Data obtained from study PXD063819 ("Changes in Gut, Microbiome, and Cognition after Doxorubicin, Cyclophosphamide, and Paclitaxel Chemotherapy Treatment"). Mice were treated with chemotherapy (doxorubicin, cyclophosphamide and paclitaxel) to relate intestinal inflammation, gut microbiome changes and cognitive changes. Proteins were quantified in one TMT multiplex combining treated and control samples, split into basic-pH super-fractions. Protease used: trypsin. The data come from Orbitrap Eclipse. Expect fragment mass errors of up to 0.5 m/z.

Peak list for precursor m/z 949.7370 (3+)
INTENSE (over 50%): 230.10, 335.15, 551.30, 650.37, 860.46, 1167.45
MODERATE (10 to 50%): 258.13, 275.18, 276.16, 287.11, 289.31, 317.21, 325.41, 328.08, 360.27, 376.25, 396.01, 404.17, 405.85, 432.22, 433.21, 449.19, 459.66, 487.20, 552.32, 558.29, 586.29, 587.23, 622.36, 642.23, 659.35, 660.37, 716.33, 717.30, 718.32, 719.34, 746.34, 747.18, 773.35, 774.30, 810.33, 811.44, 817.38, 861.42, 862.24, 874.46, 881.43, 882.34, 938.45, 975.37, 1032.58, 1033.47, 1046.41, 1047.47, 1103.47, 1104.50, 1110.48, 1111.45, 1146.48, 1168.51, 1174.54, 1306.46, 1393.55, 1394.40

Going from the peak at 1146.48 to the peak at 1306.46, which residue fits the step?
The separation is 159.98, consistent with cysteine (C) with carbamidomethylation at residue mass 160.03.

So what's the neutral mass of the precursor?
2846.189 Da, where the mass equals 3 times (m/z − 1.00728).

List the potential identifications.
[TMT6plex]-SSM[Oxidation]VC[Carbamidomethyl]AGGDGVTSSC[Carbamidomethyl]NGDSGGPLNC[Carbamidomethyl]R [99%]

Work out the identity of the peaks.
y8 = 860.46; b3 = 551.30; b4 = 650.37; y2 = 335.15; b10 = 1167.45; b5 = 810.33; y8 isotope = 861.42; y5 = 659.35; y6 = 716.33; y7 = 773.35; y3 = 449.19; b6 = 881.43; a4 = 622.36; b1 = 317.21; y3-NH3 = 432.22; y10 = 1032.58; b7 = 938.45; b3 isotope = 552.32; b2 = 404.17; b5++ = 405.85; b9 = 1110.48; y11 = 1146.48; y6 isotope = 717.30; y13 isotope = 1394.40; y9 = 975.37; y13 = 1393.55; b10 isotope = 1168.51; b6 isotope = 882.34; y12 = 1306.46; a1 = 289.31; b5 isotope = 811.44; y7 isotope = 774.30; y5-NH3 = 642.23; a2 = 376.25; y5 isotope = 660.37; y10 isotope = 1033.47

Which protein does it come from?
Chymotrypsin-like elastase family member 2A (Cela2a, P05208), residues 200 to 225.

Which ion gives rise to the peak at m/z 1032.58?
The signal at m/z 1032.58 corresponds to y10, namely the last 10 residues (GDSGGPLNCR), charge 1+.

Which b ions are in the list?
b1, b2, b3, b4, b5, b6, b7, b9 and b10.

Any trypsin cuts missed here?
There are none.